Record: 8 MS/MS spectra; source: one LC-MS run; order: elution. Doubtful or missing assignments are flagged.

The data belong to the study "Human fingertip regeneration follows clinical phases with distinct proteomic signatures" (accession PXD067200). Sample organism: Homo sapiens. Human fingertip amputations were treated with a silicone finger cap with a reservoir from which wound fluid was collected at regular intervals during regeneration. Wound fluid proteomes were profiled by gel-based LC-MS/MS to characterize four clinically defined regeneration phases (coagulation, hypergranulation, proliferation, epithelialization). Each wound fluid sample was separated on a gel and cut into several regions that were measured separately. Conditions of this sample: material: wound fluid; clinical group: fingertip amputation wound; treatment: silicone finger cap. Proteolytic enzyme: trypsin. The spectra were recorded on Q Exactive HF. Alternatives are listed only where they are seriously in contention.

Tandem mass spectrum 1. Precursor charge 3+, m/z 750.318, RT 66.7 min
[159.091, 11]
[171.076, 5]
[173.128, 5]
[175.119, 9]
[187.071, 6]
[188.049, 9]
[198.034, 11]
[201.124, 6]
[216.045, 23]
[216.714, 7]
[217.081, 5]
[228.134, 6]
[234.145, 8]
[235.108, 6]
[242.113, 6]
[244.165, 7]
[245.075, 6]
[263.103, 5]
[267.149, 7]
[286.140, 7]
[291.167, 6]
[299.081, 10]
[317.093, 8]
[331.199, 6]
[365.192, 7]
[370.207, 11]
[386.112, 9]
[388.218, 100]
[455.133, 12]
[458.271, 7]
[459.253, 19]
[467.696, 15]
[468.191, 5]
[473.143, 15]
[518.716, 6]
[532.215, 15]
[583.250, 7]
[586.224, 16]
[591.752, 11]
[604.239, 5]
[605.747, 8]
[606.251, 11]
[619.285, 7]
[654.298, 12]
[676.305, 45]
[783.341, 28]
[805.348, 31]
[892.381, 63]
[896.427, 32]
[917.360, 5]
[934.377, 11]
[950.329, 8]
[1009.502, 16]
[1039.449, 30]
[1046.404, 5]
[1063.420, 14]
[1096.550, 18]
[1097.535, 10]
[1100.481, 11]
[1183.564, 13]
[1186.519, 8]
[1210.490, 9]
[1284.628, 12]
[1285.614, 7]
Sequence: INHC(triox)RFDEFFSEGC(cam)APGSK 0.85
Monoisotopic mass: 2247.9314 Da
Fragment matches:
[159.091, 11] (?)
[171.076, 5] (?)
[173.128, 5] (?)
[175.119, 9] (?)
[187.071, 6] (int EG)
[188.049, 9] (?)
[198.034, 11] (?)
[201.124, 6] (?)
[216.045, 23] (?)
[216.714, 7] (?)
[217.081, 5] (int SE)
[228.134, 6] (b2+)
[234.145, 8] (y2+)
[235.108, 6] (int FS)
[242.113, 6] (int PGS)
[244.165, 7] (?)
[245.075, 6] (int DE)
[263.103, 5] (int FD)
[267.149, 7] (?)
[286.140, 7] (?)
[291.167, 6] (y3+)
[299.081, 10] (?)
[317.093, 8] (?)
[331.199, 6] (?)
[365.192, 7] (b3+)
[370.207, 11] (y4-H2O+)
[386.112, 9] (?)
[388.218, 100] (y4+)
[455.133, 12] (?)
[458.271, 7] (?)
[459.253, 19] (y5+)
[467.696, 15] (b7++)
[468.191, 5] (?)
[473.143, 15] (?)
[518.716, 6] (?)
[532.215, 15] (b8++)
[583.250, 7] (?)
[586.224, 16] (?)
[591.752, 11] (?)
[604.239, 5] (?)
[605.747, 8] (b9++)
[606.251, 11] (b9++ isotope)
[619.285, 7] (y6+)
[654.298, 12] (?)
[676.305, 45] (y7+)
[783.341, 28] (?)
[805.348, 31] (y8+)
[892.381, 63] (y9+)
[896.427, 32] (?)
[917.360, 5] (b7-NH3+)
[934.377, 11] (b7+)
[950.329, 8] (?)
[1009.502, 16] (?)
[1039.449, 30] (y10+)
[1046.404, 5] (b8-NH3+)
[1063.420, 14] (b8+)
[1096.550, 18] (?)
[1097.535, 10] (?)
[1100.481, 11] (?)
[1183.564, 13] (?)
[1186.519, 8] (y11+)
[1210.490, 9] (b9+)
[1284.628, 12] (?)
[1285.614, 7] (?)

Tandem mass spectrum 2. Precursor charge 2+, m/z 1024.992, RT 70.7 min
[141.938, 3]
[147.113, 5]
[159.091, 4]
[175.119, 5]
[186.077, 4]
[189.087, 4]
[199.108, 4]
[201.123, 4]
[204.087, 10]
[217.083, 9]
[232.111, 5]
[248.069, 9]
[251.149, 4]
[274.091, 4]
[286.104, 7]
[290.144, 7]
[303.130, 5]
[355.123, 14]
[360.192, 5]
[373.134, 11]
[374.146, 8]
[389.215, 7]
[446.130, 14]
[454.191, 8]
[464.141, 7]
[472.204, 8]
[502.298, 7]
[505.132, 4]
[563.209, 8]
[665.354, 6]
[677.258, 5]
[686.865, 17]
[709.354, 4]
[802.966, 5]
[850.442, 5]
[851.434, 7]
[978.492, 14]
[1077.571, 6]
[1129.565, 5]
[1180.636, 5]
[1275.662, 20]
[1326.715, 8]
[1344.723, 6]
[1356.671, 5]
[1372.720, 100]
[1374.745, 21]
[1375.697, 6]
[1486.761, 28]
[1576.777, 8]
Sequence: DTSC(cam)VNPPTVQNAYIVS(fo)R 0.90
Monoisotopic mass: 2047.9633 Da
Fragment matches:
[141.938, 3] (?)
[147.113, 5] (?)
[159.091, 4] (?)
[175.119, 5] (y1+)
[186.077, 4] (?)
[189.087, 4] (a2+)
[199.108, 4] (int PT)
[201.123, 4] (int TV)
[204.087, 10] (?)
[217.083, 9] (b2+)
[232.111, 5] (?)
[248.069, 9] (int SC(cam))
[251.149, 4] (?)
[274.091, 4] (?)
[286.104, 7] (b3-H2O+)
[290.144, 7] (y2+)
[303.130, 5] (?)
[355.123, 14] (?)
[360.192, 5] (?)
[373.134, 11] (?)
[374.146, 8] (int C(cam)VN)
[389.215, 7] (y3+)
[446.130, 14] (b4-H2O+)
[454.191, 8] (?)
[464.141, 7] (b4+)
[472.204, 8] (?)
[502.298, 7] (y4+)
[505.132, 4] (?)
[563.209, 8] (b5+)
[665.354, 6] (y5+)
[677.258, 5] (b6+)
[686.865, 17] (y12++)
[709.354, 4] (?)
[802.966, 5] (?)
[850.442, 5] (y7+)
[851.434, 7] (?)
[978.492, 14] (y8+)
[1077.571, 6] (y9+)
[1129.565, 5] (?)
[1180.636, 5] (?)
[1275.662, 20] (y11+)
[1326.715, 8] (?)
[1344.723, 6] (?)
[1356.671, 5] (?)
[1372.720, 100] (y12+)
[1374.745, 21] (?)
[1375.697, 6] (?)
[1486.761, 28] (y13+)
[1576.777, 8] (?)

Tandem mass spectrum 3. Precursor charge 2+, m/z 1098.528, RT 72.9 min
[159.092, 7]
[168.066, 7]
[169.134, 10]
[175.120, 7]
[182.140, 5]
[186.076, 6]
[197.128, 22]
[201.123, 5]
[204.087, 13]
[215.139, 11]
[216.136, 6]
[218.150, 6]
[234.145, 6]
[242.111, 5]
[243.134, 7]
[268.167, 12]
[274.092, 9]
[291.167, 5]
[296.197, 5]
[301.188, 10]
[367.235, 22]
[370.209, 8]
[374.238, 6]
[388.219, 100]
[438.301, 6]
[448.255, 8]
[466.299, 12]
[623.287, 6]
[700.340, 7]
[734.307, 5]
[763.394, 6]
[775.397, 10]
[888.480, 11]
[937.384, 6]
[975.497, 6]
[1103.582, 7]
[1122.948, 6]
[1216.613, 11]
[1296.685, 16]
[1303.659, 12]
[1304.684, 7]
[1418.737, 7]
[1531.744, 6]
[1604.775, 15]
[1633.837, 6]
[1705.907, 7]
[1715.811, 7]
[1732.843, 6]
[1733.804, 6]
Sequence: ITYGETGGNSPVQEFT(fo)VPGSK 0.40
Fragment matches:
[159.092, 7] (?)
[168.066, 7] (?)
[169.134, 10] (?)
[175.120, 7] (?)
[182.140, 5] (?)
[186.076, 6] (?)
[197.128, 22] (b2-H2O+)
[201.123, 5] (?)
[204.087, 13] (?)
[215.139, 11] (b2+)
[216.136, 6] (y2-H2O+)
[218.150, 6] (?)
[234.145, 6] (y2+)
[242.111, 5] (int PGS)
[243.134, 7] (?)
[268.167, 12] (?)
[274.092, 9] (?)
[291.167, 5] (y3+)
[296.197, 5] (?)
[301.188, 10] (?)
[367.235, 22] (?)
[370.209, 8] (y4-H2O+)
[374.238, 6] (?)
[388.219, 100] (y4+)
[438.301, 6] (?)
[448.255, 8] (?)
[466.299, 12] (?)
[623.287, 6] (?)
[700.340, 7] (y13-H2O++)
[734.307, 5] (?)
[763.394, 6] (y7+)
[775.397, 10] (?)
[888.480, 11] (?)
[937.384, 6] (?)
[975.497, 6] (?)
[1103.582, 7] (?)
[1122.948, 6] (?)
[1216.613, 11] (y11+)
[1296.685, 16] (?)
[1303.659, 12] (y12+)
[1304.684, 7] (?)
[1418.737, 7] (?)
[1531.744, 6] (y15+)
[1604.775, 15] (?)
[1633.837, 6] (?)
[1705.907, 7] (?)
[1715.811, 7] (?)
[1732.843, 6] (?)
[1733.804, 6] (?)

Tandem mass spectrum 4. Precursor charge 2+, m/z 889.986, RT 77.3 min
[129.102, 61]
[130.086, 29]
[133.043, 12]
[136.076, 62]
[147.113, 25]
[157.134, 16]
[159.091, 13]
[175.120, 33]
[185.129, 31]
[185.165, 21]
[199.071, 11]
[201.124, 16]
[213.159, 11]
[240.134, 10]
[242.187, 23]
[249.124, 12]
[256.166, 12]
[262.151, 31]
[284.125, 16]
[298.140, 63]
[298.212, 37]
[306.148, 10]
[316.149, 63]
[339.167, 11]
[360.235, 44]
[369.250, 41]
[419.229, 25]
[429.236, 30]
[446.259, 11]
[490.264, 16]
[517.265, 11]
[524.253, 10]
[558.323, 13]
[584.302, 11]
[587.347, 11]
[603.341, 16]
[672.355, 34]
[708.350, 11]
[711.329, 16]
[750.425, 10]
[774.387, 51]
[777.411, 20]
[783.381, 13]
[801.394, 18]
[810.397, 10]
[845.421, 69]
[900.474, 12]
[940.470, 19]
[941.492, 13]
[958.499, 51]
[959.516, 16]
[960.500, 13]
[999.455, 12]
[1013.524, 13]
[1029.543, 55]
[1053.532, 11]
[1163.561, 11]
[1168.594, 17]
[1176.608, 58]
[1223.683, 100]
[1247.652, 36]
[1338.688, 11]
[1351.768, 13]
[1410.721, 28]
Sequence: ALLAYAFALAGNQDK(cam)R 0.40
Fragment matches:
[129.102, 61] (?)
[130.086, 29] (?)
[133.043, 12] (?)
[136.076, 62] (Y immonium)
[147.113, 25] (?)
[157.134, 16] (a2+)
[159.091, 13] (?)
[175.120, 33] (y1+)
[185.129, 31] (b2+)
[185.165, 21] (?)
[199.071, 11] (?)
[201.124, 16] (?)
[213.159, 11] (?)
[240.134, 10] (?)
[242.187, 23] (?)
[249.124, 12] (?)
[256.166, 12] (int ALA)
[262.151, 31] (?)
[284.125, 16] (?)
[298.140, 63] (?)
[298.212, 37] (b3+)
[306.148, 10] (int AYA)
[316.149, 63] (?)
[339.167, 11] (?)
[360.235, 44] (y2+)
[369.250, 41] (b4+)
[419.229, 25] (int LAYA)
[429.236, 30] (?)
[446.259, 11] (?)
[490.264, 16] (?)
[517.265, 11] (?)
[524.253, 10] (?)
[558.323, 13] (?)
[584.302, 11] (?)
[587.347, 11] (?)
[603.341, 16] (b6+)
[672.355, 34] (?)
[708.350, 11] (?)
[711.329, 16] (?)
[750.425, 10] (b7+)
[774.387, 51] (y6+)
[777.411, 20] (?)
[783.381, 13] (?)
[801.394, 18] (?)
[810.397, 10] (?)
[845.421, 69] (y7+)
[900.474, 12] (?)
[940.470, 19] (?)
[941.492, 13] (y8-NH3+)
[958.499, 51] (y8+)
[959.516, 16] (?)
[960.500, 13] (?)
[999.455, 12] (?)
[1013.524, 13] (?)
[1029.543, 55] (y9+)
[1053.532, 11] (?)
[1163.561, 11] (?)
[1168.594, 17] (?)
[1176.608, 58] (y10+)
[1223.683, 100] (?)
[1247.652, 36] (y11+)
[1338.688, 11] (?)
[1351.768, 13] (?)
[1410.721, 28] (y12+)

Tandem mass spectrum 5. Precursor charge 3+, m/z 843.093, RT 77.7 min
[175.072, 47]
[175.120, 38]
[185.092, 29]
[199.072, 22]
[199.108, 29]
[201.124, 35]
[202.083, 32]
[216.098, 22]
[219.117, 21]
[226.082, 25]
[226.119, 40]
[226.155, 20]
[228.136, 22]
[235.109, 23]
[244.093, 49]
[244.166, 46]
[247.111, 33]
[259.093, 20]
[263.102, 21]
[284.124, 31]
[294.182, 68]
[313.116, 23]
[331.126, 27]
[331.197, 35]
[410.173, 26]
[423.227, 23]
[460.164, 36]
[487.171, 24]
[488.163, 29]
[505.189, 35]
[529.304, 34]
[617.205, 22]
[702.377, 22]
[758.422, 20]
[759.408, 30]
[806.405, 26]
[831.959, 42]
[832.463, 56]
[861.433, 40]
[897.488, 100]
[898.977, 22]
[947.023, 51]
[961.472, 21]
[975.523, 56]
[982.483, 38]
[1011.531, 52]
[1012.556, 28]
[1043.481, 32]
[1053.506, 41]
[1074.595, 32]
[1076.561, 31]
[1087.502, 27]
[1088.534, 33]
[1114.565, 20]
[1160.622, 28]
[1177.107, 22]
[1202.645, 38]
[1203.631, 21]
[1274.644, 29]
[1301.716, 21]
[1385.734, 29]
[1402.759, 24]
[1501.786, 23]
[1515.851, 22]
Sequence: SSSNEEVMFLTVQVK(me3)GPTQEFK 0.35
Fragment matches:
[175.072, 47] (b2+)
[175.120, 38] (?)
[185.092, 29] (?)
[199.072, 22] (?)
[199.108, 29] (?)
[201.124, 35] (?)
[202.083, 32] (?)
[216.098, 22] (?)
[219.117, 21] (?)
[226.082, 25] (?)
[226.119, 40] (?)
[226.155, 20] (?)
[228.136, 22] (?)
[235.109, 23] (?)
[244.093, 49] (b3-H2O+)
[244.166, 46] (?)
[247.111, 33] (?)
[259.093, 20] (?)
[263.102, 21] (?)
[284.124, 31] (?)
[294.182, 68] (y2+)
[313.116, 23] (int SNE-H2O)
[331.126, 27] (int SNE)
[331.197, 35] (?)
[410.173, 26] (?)
[423.227, 23] (y3+)
[460.164, 36] (int SNEE)
[487.171, 24] (?)
[488.163, 29] (b5-NH3+)
[505.189, 35] (b5+)
[529.304, 34] (y9-H2O++)
[617.205, 22] (b6-NH3+)
[702.377, 22] (?)
[758.422, 20] (?)
[759.408, 30] (?)
[806.405, 26] (y7+)
[831.959, 42] (?)
[832.463, 56] (?)
[861.433, 40] (b15++)
[897.488, 100] (?)
[898.977, 22] (?)
[947.023, 51] (?)
[961.472, 21] (?)
[975.523, 56] (?)
[982.483, 38] (?)
[1011.531, 52] (?)
[1012.556, 28] (?)
[1043.481, 32] (?)
[1053.506, 41] (?)
[1074.595, 32] (?)
[1076.561, 31] (y18++)
[1087.502, 27] (?)
[1088.534, 33] (?)
[1114.565, 20] (?)
[1160.622, 28] (?)
[1177.107, 22] (y20++)
[1202.645, 38] (?)
[1203.631, 21] (?)
[1274.644, 29] (?)
[1301.716, 21] (?)
[1385.734, 29] (?)
[1402.759, 24] (?)
[1501.786, 23] (?)
[1515.851, 22] (?)

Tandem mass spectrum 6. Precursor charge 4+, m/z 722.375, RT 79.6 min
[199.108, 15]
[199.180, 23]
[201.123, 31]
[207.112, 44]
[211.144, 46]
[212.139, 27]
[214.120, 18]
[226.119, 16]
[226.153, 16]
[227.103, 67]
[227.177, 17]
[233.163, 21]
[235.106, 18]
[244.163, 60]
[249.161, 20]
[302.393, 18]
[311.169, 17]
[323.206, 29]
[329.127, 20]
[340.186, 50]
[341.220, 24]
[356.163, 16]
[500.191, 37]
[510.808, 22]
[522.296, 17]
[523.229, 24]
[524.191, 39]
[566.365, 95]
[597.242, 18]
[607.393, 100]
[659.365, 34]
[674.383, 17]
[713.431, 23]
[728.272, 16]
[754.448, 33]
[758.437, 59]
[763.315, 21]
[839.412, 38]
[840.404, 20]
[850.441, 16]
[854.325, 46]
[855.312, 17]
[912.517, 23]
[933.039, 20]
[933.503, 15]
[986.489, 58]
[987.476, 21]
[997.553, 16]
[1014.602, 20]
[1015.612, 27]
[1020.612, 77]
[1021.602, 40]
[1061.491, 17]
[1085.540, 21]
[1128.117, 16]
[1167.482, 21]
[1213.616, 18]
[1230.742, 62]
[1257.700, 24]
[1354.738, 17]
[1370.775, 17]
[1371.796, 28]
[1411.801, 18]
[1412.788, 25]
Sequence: not identified

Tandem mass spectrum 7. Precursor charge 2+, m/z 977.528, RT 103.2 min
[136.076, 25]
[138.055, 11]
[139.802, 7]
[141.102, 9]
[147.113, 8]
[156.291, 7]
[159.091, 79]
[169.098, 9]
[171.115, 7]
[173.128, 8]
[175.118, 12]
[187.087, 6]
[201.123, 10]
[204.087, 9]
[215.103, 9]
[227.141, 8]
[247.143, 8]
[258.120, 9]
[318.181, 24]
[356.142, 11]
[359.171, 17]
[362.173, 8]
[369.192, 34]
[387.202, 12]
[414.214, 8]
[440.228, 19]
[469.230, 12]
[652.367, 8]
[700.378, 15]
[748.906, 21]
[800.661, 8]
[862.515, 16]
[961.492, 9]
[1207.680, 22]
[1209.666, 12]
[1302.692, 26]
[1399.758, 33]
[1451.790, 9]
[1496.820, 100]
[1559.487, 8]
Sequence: VTWAPPPS(fo)IDLTNFLVR 0.35
Fragment matches:
[136.076, 25] (?)
[138.055, 11] (?)
[139.802, 7] (?)
[141.102, 9] (int AP-CO)
[147.113, 8] (?)
[156.291, 7] (?)
[159.091, 79] (W immonium)
[169.098, 9] (int AP)
[171.115, 7] (?)
[173.128, 8] (a2+)
[175.118, 12] (y1+)
[187.087, 6] (?)
[201.123, 10] (b2+)
[204.087, 9] (?)
[215.103, 9] (?)
[227.141, 8] (?)
[247.143, 8] (?)
[258.120, 9] (?)
[318.181, 24] (?)
[356.142, 11] (?)
[359.171, 17] (int TWA)
[362.173, 8] (?)
[369.192, 34] (b3-H2O+)
[387.202, 12] (b3+)
[414.214, 8] (?)
[440.228, 19] (b4-H2O+)
[469.230, 12] (?)
[652.367, 8] (?)
[700.378, 15] (y12++)
[748.906, 21] (y13++)
[800.661, 8] (?)
[862.515, 16] (y7+)
[961.492, 9] (?)
[1207.680, 22] (?)
[1209.666, 12] (?)
[1302.692, 26] (y11+)
[1399.758, 33] (y12+)
[1451.790, 9] (?)
[1496.820, 100] (y13+)
[1559.487, 8] (?)

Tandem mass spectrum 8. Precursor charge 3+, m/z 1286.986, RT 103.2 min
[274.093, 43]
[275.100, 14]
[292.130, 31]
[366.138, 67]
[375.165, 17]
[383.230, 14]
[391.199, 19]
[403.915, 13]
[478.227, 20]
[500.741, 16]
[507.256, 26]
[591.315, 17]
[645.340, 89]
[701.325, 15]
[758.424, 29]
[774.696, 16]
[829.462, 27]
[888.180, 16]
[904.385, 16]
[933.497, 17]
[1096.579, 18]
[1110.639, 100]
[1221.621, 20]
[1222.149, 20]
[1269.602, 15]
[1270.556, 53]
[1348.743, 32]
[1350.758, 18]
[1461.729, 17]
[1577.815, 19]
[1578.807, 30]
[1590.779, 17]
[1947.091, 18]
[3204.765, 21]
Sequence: FGSTRGAGTVFDAFPDQ(deam)VAIQLNDTHPALAIPELMR at M+2 0.30; alternatively FGSTRGAGTVFDAFPDQVAIQLN(deam)DTHPALAIPELMR at M+2 0.30; alternatively FGSTRGAGTVFDAFPDQVAIQ(deam)LNDTHPALAIPELMR at M+2 0.25; alternatively FGSTRGAGTVFDAFPDQVAIQLNDTHPALAIPELMR at M+3 0.05
Either deamidation, or the instrument picked a heavier isotope.
Fragment matches under the best match:
[274.093, 43] (?)
[275.100, 14] (?)
[292.130, 31] (b3+)
[366.138, 67] (?)
[375.165, 17] (b4-H2O+)
[383.230, 14] (?)
[391.199, 19] (?)
[403.915, 13] (?)
[478.227, 20] (?)
[500.741, 16] (?)
[507.256, 26] (?)
[591.315, 17] (?)
[645.340, 89] (y5+)
[701.325, 15] (?)
[758.424, 29] (y6+)
[774.696, 16] (?)
[829.462, 27] (y7+)
[888.180, 16] (?)
[904.385, 16] (?)
[933.497, 17] (?)
[1096.579, 18] (?)
[1110.639, 100] (y10+)
[1221.621, 20] (?)
[1222.149, 20] (y22++)
[1269.602, 15] (?)
[1270.556, 53] (?)
[1348.743, 32] (y12+)
[1350.758, 18] (?)
[1461.729, 17] (?)
[1577.815, 19] (y14+)
[1578.807, 30] (y14+ isotope)
[1590.779, 17] (?)
[1947.091, 18] (?)
[3204.765, 21] (?)